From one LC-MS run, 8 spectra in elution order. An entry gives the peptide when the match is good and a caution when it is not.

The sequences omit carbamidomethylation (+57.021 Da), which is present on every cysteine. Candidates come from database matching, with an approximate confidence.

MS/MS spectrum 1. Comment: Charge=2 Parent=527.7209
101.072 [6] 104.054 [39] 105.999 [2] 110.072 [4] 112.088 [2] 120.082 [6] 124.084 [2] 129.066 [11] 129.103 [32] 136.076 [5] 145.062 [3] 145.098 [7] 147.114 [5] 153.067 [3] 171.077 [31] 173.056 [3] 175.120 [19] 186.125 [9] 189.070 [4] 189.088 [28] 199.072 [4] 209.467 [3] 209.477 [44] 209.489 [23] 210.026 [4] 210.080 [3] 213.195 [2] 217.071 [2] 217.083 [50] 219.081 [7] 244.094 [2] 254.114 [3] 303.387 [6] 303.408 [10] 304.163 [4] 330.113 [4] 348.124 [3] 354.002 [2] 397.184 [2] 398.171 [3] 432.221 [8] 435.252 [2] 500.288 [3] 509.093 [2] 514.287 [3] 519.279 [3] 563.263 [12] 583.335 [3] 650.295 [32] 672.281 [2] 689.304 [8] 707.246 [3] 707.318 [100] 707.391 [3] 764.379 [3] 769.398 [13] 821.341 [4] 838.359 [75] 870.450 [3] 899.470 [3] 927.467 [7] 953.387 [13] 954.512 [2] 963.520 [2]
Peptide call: TDMGSMQER - almost certain, 99%
Modifications: none
Chemical formula: C39H67N13O17S2
Precursor mass error: +5.0 ppm
Peak assignments:
101.072 [6][immonium Q] 104.054 [39][immonium M] 105.999 [2][n/a] 110.072 [4][n/a] 112.088 [2][immonium R-NH3] 120.082 [6][n/a] 124.084 [2][n/a] 129.066 [11][n/a] 129.103 [32][n/a] 136.076 [5][n/a] 145.062 [3][int. GS] 145.098 [7][n/a] 147.114 [5][n/a] 153.067 [3][n/a] 171.077 [31][n/a] 173.056 [3][n/a] 175.120 [19][y1] 186.125 [9][n/a] 189.070 [4][int. MG] 189.088 [28][a2] 199.072 [4][b2-H2O] 209.467 [3][n/a] 209.477 [44][n/a] 209.489 [23][n/a] 210.026 [4][n/a] 210.080 [3][n/a] 213.195 [2][n/a] 217.071 [2][n/a] 217.083 [50][b2] 219.081 [7][int. SM] 244.094 [2][n/a] 254.114 [3][n/a] 303.387 [6][n/a] 303.408 [10][n/a] 304.163 [4][y2] 330.113 [4][b3-H2O] 348.124 [3][b3] 354.002 [2][n/a] 397.184 [2][n/a] 398.171 [3][n/a] 432.221 [8][y3] 435.252 [2][n/a] 500.288 [3][n/a] 509.093 [2][n/a] 514.287 [3][n/a] 519.279 [3][n/a] 563.263 [12][y4] 583.335 [3][n/a] 650.295 [32][y5] 672.281 [2][n/a] 689.304 [8][y6-H2O] 707.246 [3][n/a] 707.318 [100][y6] 707.391 [3][n/a] 764.379 [3][n/a] 769.398 [13][n/a] 821.341 [4][n/a] 838.359 [75][y7] 870.450 [3][n/a] 899.470 [3][n/a] 927.467 [7][n/a] 953.387 [13][y8] 954.512 [2][n/a] 963.520 [2][n/a]

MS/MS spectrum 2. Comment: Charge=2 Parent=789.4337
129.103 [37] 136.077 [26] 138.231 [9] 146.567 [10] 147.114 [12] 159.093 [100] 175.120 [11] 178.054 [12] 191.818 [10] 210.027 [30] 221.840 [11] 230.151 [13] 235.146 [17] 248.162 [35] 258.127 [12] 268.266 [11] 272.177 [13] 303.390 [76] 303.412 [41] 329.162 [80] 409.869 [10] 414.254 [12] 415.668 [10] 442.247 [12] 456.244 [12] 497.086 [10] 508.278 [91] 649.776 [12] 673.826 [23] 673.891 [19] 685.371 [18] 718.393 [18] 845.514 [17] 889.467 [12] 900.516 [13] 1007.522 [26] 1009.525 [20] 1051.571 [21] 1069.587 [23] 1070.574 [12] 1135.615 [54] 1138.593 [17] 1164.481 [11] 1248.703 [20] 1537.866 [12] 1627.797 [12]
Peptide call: AAWLKDQKQPYTK as its M+1 isotope - almost certain, 99%
Modifications: none
Chemical formula: C73H113N19O20
Peak assignments:
129.103 [37][y1-H2O] 136.077 [26][immonium Y] 138.231 [9][n/a] 146.567 [10][n/a] 147.114 [12][y1] 159.093 [100][immonium W] 175.120 [11][n/a] 178.054 [12][n/a] 191.818 [10][n/a] 210.027 [30][n/a] 221.840 [11][n/a] 230.151 [13][y2-H2O] 235.146 [17][n/a] 248.162 [35][y2] 258.127 [12][int. AW] 268.266 [11][n/a] 272.177 [13][n/a] 303.390 [76][n/a] 303.412 [41][n/a] 329.162 [80][b3] 409.869 [10][n/a] 414.254 [12][a4] 415.668 [10][n/a] 442.247 [12][b4] 456.244 [12][n/a] 497.086 [10][n/a] 508.278 [91][y4] 649.776 [12][n/a] 673.826 [23][n/a] 673.891 [19][n/a] 685.371 [18][b6] 718.393 [18][n/a] 845.514 [17][n/a] 889.467 [12][n/a] 900.516 [13][n/a] 1007.522 [26][y8] 1009.525 [20][n/a] 1051.571 [21][b9-H2O] 1069.587 [23][b9] 1070.574 [12][n/a] 1135.615 [54][y9] 1138.593 [17][n/a] 1164.481 [11][n/a] 1248.703 [20][y10] 1537.866 [12][n/a] 1627.797 [12][n/a]

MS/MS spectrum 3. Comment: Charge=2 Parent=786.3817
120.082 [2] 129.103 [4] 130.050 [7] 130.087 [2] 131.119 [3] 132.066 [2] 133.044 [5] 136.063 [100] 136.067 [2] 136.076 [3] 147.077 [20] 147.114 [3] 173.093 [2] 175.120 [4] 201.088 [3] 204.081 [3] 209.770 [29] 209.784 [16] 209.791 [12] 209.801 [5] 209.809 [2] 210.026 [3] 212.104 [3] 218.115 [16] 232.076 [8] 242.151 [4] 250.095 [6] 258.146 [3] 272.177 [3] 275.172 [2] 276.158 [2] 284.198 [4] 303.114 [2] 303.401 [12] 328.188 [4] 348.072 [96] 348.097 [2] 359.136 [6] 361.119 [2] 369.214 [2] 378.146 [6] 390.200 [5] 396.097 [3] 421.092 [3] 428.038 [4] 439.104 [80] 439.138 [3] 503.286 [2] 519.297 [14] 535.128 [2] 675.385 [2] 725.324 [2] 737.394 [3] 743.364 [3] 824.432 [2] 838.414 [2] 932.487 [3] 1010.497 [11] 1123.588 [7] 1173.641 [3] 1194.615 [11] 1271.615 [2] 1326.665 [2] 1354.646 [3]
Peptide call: ATITVNHSGELACAQ - almost certain, 99%
Modifications: only the fixed ones
Chemical formula: C64H106N20O24S
Precursor mass error: +5.0 ppm
Peak assignments:
120.082 [2][n/a] 129.103 [4][n/a] 130.050 [7][y1-NH3] 130.087 [2][n/a] 131.119 [3][n/a] 132.066 [2][n/a] 133.044 [5][immonium C(cam)] 136.063 [100][n/a] 136.067 [2][n/a] 136.076 [3][n/a] 147.077 [20][y1] 147.114 [3][n/a] 173.093 [2][b2] 175.120 [4][n/a] 201.088 [3][y2-NH3] 204.081 [3][n/a] 209.770 [29][n/a] 209.784 [16][n/a] 209.791 [12][n/a] 209.801 [5][n/a] 209.809 [2][n/a] 210.026 [3][n/a] 212.104 [3][n/a] 218.115 [16][y2] 232.076 [8][n/a] 242.151 [4][n/a] 250.095 [6][n/a] 258.146 [3][n/a] 272.177 [3][n/a] 275.172 [2][n/a] 276.158 [2][n/a] 284.198 [4][n/a] 303.114 [2][n/a] 303.401 [12][n/a] 328.188 [4][n/a] 348.072 [96][n/a] 348.097 [2][n/a] 359.136 [6][n/a] 361.119 [2][y3-NH3] 369.214 [2][b4-H2O] 378.146 [6][y3] 390.200 [5][n/a] 396.097 [3][n/a] 421.092 [3][n/a] 428.038 [4][n/a] 439.104 [80][n/a] 439.138 [3][n/a] 503.286 [2][n/a] 519.297 [14][n/a] 535.128 [2][n/a] 675.385 [2][n/a] 725.324 [2][n/a] 737.394 [3][b7] 743.364 [3][n/a] 824.432 [2][b8] 838.414 [2][n/a] 932.487 [3][n/a] 1010.497 [11][b10] 1123.588 [7][b11] 1173.641 [3][n/a] 1194.615 [11][b12] 1271.615 [2][n/a] 1326.665 [2][n/a] 1354.646 [3][b13]

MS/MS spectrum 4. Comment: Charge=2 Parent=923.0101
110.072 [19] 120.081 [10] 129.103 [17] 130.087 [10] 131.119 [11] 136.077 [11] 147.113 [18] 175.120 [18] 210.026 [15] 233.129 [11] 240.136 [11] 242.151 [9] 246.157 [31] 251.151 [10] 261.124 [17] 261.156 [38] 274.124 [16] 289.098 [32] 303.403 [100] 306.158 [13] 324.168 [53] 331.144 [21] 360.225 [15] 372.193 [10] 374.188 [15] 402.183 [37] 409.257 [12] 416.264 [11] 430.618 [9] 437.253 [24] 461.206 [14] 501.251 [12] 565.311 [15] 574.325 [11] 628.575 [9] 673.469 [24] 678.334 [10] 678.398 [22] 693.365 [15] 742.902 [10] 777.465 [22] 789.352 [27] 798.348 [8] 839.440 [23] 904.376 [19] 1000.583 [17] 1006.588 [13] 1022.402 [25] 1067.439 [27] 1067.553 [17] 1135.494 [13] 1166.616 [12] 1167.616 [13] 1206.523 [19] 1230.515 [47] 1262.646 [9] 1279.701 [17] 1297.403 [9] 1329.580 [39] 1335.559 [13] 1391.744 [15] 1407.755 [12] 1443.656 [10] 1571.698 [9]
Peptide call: VSHLQLVLDHQDVVNK as its M+1 isotope - almost certain, 99%
Modifications: none
Chemical formula: C81H134N24O25
Peak assignments:
110.072 [19][immonium H] 120.081 [10][n/a] 129.103 [17][y1-H2O] 130.087 [10][y1-NH3] 131.119 [11][n/a] 136.077 [11][n/a] 147.113 [18][y1] 175.120 [18][n/a] 210.026 [15][n/a] 233.129 [11][n/a] 240.136 [11][n/a] 242.151 [9][n/a] 246.157 [31][n/a] 251.151 [10][n/a] 261.124 [17][n/a] 261.156 [38][y2] 274.124 [16][n/a] 289.098 [32][n/a] 303.403 [100][n/a] 306.158 [13][b3-H2O] 324.168 [53][b3] 331.144 [21][n/a] 360.225 [15][y3] 372.193 [10][n/a] 374.188 [15][n/a] 402.183 [37][n/a] 409.257 [12][a4] 416.264 [11][n/a] 430.618 [9][n/a] 437.253 [24][b4] 461.206 [14][n/a] 501.251 [12][n/a] 565.311 [15][b5] 574.325 [11][y5] 628.575 [9][n/a] 673.469 [24][n/a] 678.334 [10][n/a] 678.398 [22][b6] 693.365 [15][b12^2+] 742.902 [10][b13^2+] 777.465 [22][b7] 789.352 [27][n/a] 798.348 [8][n/a] 839.440 [23][y7] 904.376 [19][n/a] 1000.583 [17][n/a] 1006.588 [13][n/a] 1022.402 [25][n/a] 1067.439 [27][n/a] 1067.553 [17][y9] 1135.494 [13][n/a] 1166.616 [12][y10] 1167.616 [13][y10 13C] 1206.523 [19][n/a] 1230.515 [47][n/a] 1262.646 [9][n/a] 1279.701 [17][y11] 1297.403 [9][n/a] 1329.580 [39][n/a] 1335.559 [13][n/a] 1391.744 [15][n/a] 1407.755 [12][y12] 1443.656 [10][n/a] 1571.698 [9][n/a]

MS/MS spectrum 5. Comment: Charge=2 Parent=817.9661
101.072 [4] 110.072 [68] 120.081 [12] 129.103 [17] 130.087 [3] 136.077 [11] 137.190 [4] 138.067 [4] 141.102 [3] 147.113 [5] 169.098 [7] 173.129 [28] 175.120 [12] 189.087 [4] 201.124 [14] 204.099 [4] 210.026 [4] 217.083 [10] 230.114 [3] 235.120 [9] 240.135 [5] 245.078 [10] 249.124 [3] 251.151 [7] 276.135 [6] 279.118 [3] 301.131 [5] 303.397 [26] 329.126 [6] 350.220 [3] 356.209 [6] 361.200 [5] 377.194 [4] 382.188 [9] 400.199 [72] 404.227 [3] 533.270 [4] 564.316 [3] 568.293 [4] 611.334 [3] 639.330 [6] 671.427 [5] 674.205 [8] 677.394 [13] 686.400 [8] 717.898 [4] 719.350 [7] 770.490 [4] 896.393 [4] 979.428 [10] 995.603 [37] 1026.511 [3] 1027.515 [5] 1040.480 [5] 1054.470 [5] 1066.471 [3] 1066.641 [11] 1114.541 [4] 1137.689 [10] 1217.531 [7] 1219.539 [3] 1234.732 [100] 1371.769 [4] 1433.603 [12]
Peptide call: VYHPAAPQVGGIGLVR as its M+1 isotope - almost certain, 99%
Modifications: none
Chemical formula: C75H120N22O19
Peak assignments:
101.072 [4][immonium Q] 110.072 [68][immonium H] 120.081 [12][n/a] 129.103 [17][n/a] 130.087 [3][n/a] 136.077 [11][immonium Y] 137.190 [4][n/a] 138.067 [4][n/a] 141.102 [3][int. PA-CO] 147.113 [5][n/a] 169.098 [7][int. PA] 173.129 [28][n/a] 175.120 [12][y1] 189.087 [4][n/a] 201.124 [14][n/a] 204.099 [4][n/a] 210.026 [4][n/a] 217.083 [10][n/a] 230.114 [3][n/a] 235.120 [9][int. HP] 240.135 [5][int. PAA] 245.078 [10][n/a] 249.124 [3][n/a] 251.151 [7][n/a] 276.135 [6][n/a] 279.118 [3][n/a] 301.131 [5][int. YH] 303.397 [26][n/a] 329.126 [6][n/a] 350.220 [3][n/a] 356.209 [6][n/a] 361.200 [5][n/a] 377.194 [4][int. HPAA] 382.188 [9][b3-H2O] 400.199 [72][b3] 404.227 [3][n/a] 533.270 [4][n/a] 564.316 [3][int. PAAPQV] 568.293 [4][b5] 611.334 [3][a6] 639.330 [6][b6] 671.427 [5][y7] 674.205 [8][n/a] 677.394 [13][n/a] 686.400 [8][y14^2+] 717.898 [4][n/a] 719.350 [7][n/a] 770.490 [4][y8] 896.393 [4][n/a] 979.428 [10][n/a] 995.603 [37][y10] 1026.511 [3][n/a] 1027.515 [5][n/a] 1040.480 [5][n/a] 1054.470 [5][n/a] 1066.471 [3][n/a] 1066.641 [11][y11] 1114.541 [4][n/a] 1137.689 [10][y12] 1217.531 [7][n/a] 1219.539 [3][n/a] 1234.732 [100][y13] 1371.769 [4][n/a] 1433.603 [12][n/a]

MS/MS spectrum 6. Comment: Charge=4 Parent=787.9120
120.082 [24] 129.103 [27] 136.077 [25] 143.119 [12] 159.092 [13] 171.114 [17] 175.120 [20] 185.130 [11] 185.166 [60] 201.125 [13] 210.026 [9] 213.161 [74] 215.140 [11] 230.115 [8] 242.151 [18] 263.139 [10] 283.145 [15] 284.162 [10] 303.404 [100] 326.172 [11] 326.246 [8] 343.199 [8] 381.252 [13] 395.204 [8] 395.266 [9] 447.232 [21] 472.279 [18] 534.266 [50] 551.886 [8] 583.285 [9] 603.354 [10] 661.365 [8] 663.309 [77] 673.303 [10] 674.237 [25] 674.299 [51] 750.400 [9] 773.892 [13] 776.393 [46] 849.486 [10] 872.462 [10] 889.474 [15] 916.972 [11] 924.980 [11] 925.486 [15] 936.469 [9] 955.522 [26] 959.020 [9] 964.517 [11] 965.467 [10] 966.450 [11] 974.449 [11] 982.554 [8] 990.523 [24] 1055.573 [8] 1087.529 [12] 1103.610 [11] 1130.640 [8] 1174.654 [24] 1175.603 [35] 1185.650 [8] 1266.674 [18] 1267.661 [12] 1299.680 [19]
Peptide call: VLLSVGGDKDTVDPENNKYLTLLESSNAR as its M+1 isotope - more likely than not, 65%; alternatively VLLSVGGDKDTVDPEN(+0.98)NKYLTLLESSNAR - less likely, 10%; alternatively VLLSVGGDKDTVDPENN(+0.98)KYLTLLESSNAR - less likely, 10%
A deamidated peptide is hard to tell from a heavier isotope of the unmodified one.
Peak assignments for the first candidate:
120.082 [24][n/a] 129.103 [27][n/a] 136.077 [25][immonium Y] 143.119 [12][n/a] 159.092 [13][n/a] 171.114 [17][n/a] 175.120 [20][y1] 185.130 [11][n/a] 185.166 [60][a2] 201.125 [13][int. LS] 210.026 [9][n/a] 213.161 [74][b2] 215.140 [11][int. LT] 230.115 [8][n/a] 242.151 [18][n/a] 263.139 [10][n/a] 283.145 [15][n/a] 284.162 [10][n/a] 303.404 [100][n/a] 326.172 [11][n/a] 326.246 [8][b3] 343.199 [8][n/a] 381.252 [13][n/a] 395.204 [8][n/a] 395.266 [9][b4-H2O] 447.232 [21][y4] 472.279 [18][n/a] 534.266 [50][y5] 551.886 [8][n/a] 583.285 [9][int. PENNK] 603.354 [10][n/a] 661.365 [8][n/a] 663.309 [77][y6] 673.303 [10][n/a] 674.237 [25][n/a] 674.299 [51][n/a] 750.400 [9][n/a] 773.892 [13][n/a] 776.393 [46][y7] 849.486 [10][n/a] 872.462 [10][n/a] 889.474 [15][y8] 916.972 [11][n/a] 924.980 [11][y16^2+] 925.486 [15][y16^2+ 13C] 936.469 [9][n/a] 955.522 [26][n/a] 959.020 [9][n/a] 964.517 [11][n/a] 965.467 [10][n/a] 966.450 [11][n/a] 974.449 [11][n/a] 982.554 [8][n/a] 990.523 [24][y9] 1055.573 [8][n/a] 1087.529 [12][n/a] 1103.610 [11][y10] 1130.640 [8][n/a] 1174.654 [24][n/a] 1175.603 [35][n/a] 1185.650 [8][n/a] 1266.674 [18][y11] 1267.661 [12][n/a] 1299.680 [19][b13]

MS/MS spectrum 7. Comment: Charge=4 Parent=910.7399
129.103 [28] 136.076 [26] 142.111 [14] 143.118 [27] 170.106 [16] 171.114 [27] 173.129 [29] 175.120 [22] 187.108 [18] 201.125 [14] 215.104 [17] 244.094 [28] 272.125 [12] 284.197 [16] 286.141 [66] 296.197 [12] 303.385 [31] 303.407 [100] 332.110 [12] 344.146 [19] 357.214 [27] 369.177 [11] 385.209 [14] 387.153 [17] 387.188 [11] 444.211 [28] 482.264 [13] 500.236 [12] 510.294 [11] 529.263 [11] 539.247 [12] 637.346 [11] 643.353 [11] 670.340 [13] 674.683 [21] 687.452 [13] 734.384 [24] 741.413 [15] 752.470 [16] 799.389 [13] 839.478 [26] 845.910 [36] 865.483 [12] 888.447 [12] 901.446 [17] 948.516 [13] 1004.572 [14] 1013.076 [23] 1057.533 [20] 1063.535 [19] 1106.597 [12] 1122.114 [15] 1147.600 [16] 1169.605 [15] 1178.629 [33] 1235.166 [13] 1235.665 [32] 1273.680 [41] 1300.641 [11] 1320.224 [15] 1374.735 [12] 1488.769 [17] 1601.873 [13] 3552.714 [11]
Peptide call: IGDVDGIESLGLLDDTPVVKLNTPLDTLSHYLSK as its M+2 isotope - almost certain, 99%
Modifications: none
Chemical formula: C162H265N39O55
Peak assignments:
129.103 [28][y1-H2O] 136.076 [26][immonium Y] 142.111 [14][n/a] 143.118 [27][a2] 170.106 [16][n/a] 171.114 [27][b2] 173.129 [29][n/a] 175.120 [22][n/a] 187.108 [18][n/a] 201.125 [14][n/a] 215.104 [17][n/a] 244.094 [28][n/a] 272.125 [12][int. GDV] 284.197 [16][int. LGL] 286.141 [66][b3] 296.197 [12][int. PVV] 303.385 [31][n/a] 303.407 [100][n/a] 332.110 [12][int. DDT] 344.146 [19][int. LDD] 357.214 [27][a4] 369.177 [11][n/a] 385.209 [14][b4] 387.153 [17][int. GDVD] 387.188 [11][int. GIES] 444.211 [28][n/a] 482.264 [13][n/a] 500.236 [12][b5] 510.294 [11][y4] 529.263 [11][n/a] 539.247 [12][b6-H2O] 637.346 [11][y11^2+] 643.353 [11][n/a] 670.340 [13][b7] 674.683 [21][n/a] 687.452 [13][n/a] 734.384 [24][y6] 741.413 [15][n/a] 752.470 [16][n/a] 799.389 [13][b8] 839.478 [26][n/a] 845.910 [36][n/a] 865.483 [12][y15^2+] 888.447 [12][n/a] 901.446 [17][n/a] 948.516 [13][y8] 1004.572 [14][y18-NH3^2+] 1013.076 [23][y18^2+] 1057.533 [20][n/a] 1063.535 [19][y9] 1106.597 [12][n/a] 1122.114 [15][n/a] 1147.600 [16][n/a] 1169.605 [15][b12] 1178.629 [33][y21^2+] 1235.166 [13][y22^2+] 1235.665 [32][y22^2+ 13C] 1273.680 [41][y11] 1300.641 [11][n/a] 1320.224 [15][y24^2+] 1374.735 [12][y12] 1488.769 [17][y13] 1601.873 [13][y14] 3552.714 [11][n/a]

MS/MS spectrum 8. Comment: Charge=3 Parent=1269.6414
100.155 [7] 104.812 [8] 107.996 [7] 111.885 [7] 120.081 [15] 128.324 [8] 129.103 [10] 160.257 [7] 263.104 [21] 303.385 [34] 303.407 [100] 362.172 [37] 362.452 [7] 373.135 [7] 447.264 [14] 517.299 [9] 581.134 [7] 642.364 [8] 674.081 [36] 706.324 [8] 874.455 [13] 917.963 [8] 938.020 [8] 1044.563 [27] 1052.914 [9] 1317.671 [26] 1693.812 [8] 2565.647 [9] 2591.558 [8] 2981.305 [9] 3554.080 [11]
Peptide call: FDVINEEDGSNSQLKPIFGLN(+0.98)GLSWGLLEDIDAAK as its M+1 isotope - less likely, 35%; alternatively FDVIN(+0.98)EEDGSNSQLKPIFGLNGLSWGLLEDIDAAK as its M+1 isotope - less likely, 10%; alternatively FDVINEEDGSN(+0.98)SQLKPIFGLNGLSWGLLEDIDAAK as its M+1 isotope - less likely, 5%; alternatively FDVINEEDGSNSQLKPIFGLNGLSWGLLEDIDAAK as its M+2 isotope - less likely, 5%
A deamidated peptide is hard to tell from a heavier isotope of the unmodified one.
Peak assignments for the first candidate:
100.155 [7][n/a] 104.812 [8][n/a] 107.996 [7][n/a] 111.885 [7][n/a] 120.081 [15][immonium F] 128.324 [8][n/a] 129.103 [10][y1-H2O] 160.257 [7][n/a] 263.104 [21][b2] 303.385 [34][n/a] 303.407 [100][n/a] 362.172 [37][b3] 362.452 [7][n/a] 373.135 [7][int. NEE] 447.264 [14][n/a] 517.299 [9][y5] 581.134 [7][n/a] 642.364 [8][n/a] 674.081 [36][n/a] 706.324 [8][n/a] 874.455 [13][y8] 917.963 [8][n/a] 938.020 [8][n/a] 1044.563 [27][y10] 1052.914 [9][n/a] 1317.671 [26][y12] 1693.812 [8][n/a] 2565.647 [9][n/a] 2591.558 [8][n/a] 2981.305 [9][n/a] 3554.080 [11][n/a]

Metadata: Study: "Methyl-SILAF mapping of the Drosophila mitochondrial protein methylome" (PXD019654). Taxon: Drosophila melanogaster. The digestion used trypsin. Fragmentation technique: HCD.